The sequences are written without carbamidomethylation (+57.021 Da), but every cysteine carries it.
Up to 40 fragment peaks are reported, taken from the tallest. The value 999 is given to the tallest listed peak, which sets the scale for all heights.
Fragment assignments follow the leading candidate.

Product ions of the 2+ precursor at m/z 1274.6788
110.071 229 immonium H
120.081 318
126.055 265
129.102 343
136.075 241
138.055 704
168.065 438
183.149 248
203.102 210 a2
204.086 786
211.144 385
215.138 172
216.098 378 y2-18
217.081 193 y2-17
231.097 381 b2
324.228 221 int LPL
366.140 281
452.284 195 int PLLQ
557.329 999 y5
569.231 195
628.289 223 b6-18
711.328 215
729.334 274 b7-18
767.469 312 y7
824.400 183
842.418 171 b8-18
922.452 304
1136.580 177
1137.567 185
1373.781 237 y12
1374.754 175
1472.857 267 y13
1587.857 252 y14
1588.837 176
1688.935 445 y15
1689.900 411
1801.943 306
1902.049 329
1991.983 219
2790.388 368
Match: TESQSLTLTDVENLHLPLPLLQS (confidence 0.90)
Modifications: none
Error: -0.1 ppm
Backbone bonds with an ion: 7 of 22
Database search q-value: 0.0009
Protein: Beta-casein (CSN2, P02666)
Organism: Bos taurus
Residues whose order the peaks leave open: T1-E2, S3-L8, E12-L16, P17-L18, P19-S23

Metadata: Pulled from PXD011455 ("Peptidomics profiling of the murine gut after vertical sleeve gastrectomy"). In terms of species, the sample is from Mus musculus. The peptides were analyzed without enzymatic digestion. Acquired on Q Exactive.